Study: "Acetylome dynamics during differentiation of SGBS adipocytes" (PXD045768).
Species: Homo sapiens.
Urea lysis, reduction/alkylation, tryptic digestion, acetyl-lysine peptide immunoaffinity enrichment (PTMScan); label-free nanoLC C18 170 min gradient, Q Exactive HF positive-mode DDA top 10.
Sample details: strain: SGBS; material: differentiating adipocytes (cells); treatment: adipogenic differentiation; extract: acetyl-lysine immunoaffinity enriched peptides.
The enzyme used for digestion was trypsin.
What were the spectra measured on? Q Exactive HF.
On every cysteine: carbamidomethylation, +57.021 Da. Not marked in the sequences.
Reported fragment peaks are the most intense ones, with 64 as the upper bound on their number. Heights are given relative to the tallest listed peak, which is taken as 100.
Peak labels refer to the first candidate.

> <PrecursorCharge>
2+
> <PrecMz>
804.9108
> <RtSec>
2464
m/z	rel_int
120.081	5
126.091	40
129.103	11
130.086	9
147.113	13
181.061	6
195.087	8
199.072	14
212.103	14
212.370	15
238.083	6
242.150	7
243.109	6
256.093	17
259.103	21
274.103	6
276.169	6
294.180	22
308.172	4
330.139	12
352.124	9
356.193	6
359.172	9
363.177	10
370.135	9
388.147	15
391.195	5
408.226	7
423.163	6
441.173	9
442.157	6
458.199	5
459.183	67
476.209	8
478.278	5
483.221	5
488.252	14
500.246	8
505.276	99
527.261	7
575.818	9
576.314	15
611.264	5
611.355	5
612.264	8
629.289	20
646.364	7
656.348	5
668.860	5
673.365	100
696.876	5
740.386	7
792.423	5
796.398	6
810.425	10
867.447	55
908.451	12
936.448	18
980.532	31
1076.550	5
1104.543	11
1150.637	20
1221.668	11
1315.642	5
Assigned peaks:
m/z 120.081: imm. F
m/z 126.091: imm. K(ac)-NH3
m/z 129.103: y1-H2O
m/z 130.086: y1-NH3
m/z 147.113: y1
m/z 195.087: int GH
m/z 199.072: b2-H2O
m/z 212.103: int PN
m/z 242.150: int AK[Acetyl]
m/z 243.109: int GNA
m/z 256.093: b3-H2O
m/z 259.103: int SGN
m/z 274.103: b3
m/z 276.169: y2-H2O
m/z 294.180: y2
m/z 308.172: int IGH
m/z 330.139: int SGNA
m/z 356.193: int NAK[Acetyl]
m/z 359.172: int PNF
m/z 363.177: b7-NH3^2
m/z 370.135: b4-H2O
m/z 388.147: b4
m/z 391.195: y3-NH3
m/z 408.226: y3
m/z 441.173: b5-H2O
m/z 442.157: b5-NH3
m/z 459.183: b5
m/z 478.278: int K[Acetyl]IGH
m/z 488.252: y4-NH3
m/z 505.276: y4
m/z 527.261: int PAPNF
m/z 575.818: y10^2
m/z 576.314: y5
m/z 612.264: b6-NH3
m/z 629.289: b6
m/z 656.348: y6-NH3
m/z 673.365: y6
m/z 696.876: y13^2
m/z 740.386: y14^2
m/z 796.398: parent-NH3^2
m/z 810.425: y7
m/z 867.447: y8
m/z 936.448: b9
m/z 980.532: y9
m/z 1076.550: a11
m/z 1104.543: b11
m/z 1150.637: y10
m/z 1221.668: y11
m/z 1315.642: b13
Likeliest peptide: [Acetyl]-SSGNAK[Acetyl]IGHPAPNFK (prob. 99%)
Formula: C71H109N21O22
Share of listed intensity explained: 89%
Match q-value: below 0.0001
Protein match: Peroxiredoxin-1 (PRDX1, Q06830)
Neutral mass: 1607.807 Da
Order not fixed by the main ion series: none